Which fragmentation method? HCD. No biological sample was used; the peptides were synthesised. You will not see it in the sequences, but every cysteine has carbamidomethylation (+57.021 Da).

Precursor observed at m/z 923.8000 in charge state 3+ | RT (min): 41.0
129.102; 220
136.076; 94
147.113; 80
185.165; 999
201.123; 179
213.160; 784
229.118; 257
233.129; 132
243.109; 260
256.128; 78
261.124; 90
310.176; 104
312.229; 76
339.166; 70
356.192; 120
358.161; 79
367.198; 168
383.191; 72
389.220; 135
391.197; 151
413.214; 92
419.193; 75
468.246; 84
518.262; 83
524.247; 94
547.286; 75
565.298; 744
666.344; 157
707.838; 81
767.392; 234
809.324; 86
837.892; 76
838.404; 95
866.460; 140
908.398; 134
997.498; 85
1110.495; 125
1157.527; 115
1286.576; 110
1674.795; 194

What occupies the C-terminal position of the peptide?
The residue is lysine (K).

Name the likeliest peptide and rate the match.
* LVVEEGLNQLPYKECMVTTPTGYK, 0.99

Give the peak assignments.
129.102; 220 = y1-H2O
136.076; 94 = immonium Y
147.113; 80 = y1
185.165; 999 = a2
201.123; 179 = internal-VT
213.160; 784 = b2
229.118; 257 = internal-VE
233.129; 132 = internal-PY-CO
243.109; 260 = internal-NQ
256.128; 78 = internal-PTG
261.124; 90 = internal-PY
310.176; 104 = y2
312.229; 76 = b3
339.166; 70 = none
356.192; 120 = internal-LNQ
358.161; 79 = internal-VEE
367.198; 168 = y3
383.191; 72 = none
389.220; 135 = internal-PYK
391.197; 151 = none
413.214; 92 = internal-GLNQ
419.193; 75 = internal-PTGY
468.246; 84 = y4
518.262; 83 = internal-PYKE
524.247; 94 = none
547.286; 75 = y5-H2O
565.298; 744 = y5
666.344; 157 = y6
707.838; 81 = y12^2
767.392; 234 = y7
809.324; 86 = none
837.892; 76 = y14^2
838.404; 95 = none
866.460; 140 = y8
908.398; 134 = none
997.498; 85 = y9
1110.495; 125 = none
1157.527; 115 = y10
1286.576; 110 = y11
1674.795; 194 = y14

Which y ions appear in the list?
y1, y2, y3, y4, y5, y6, y7, y8, y9, y10, y11, y12 and y14.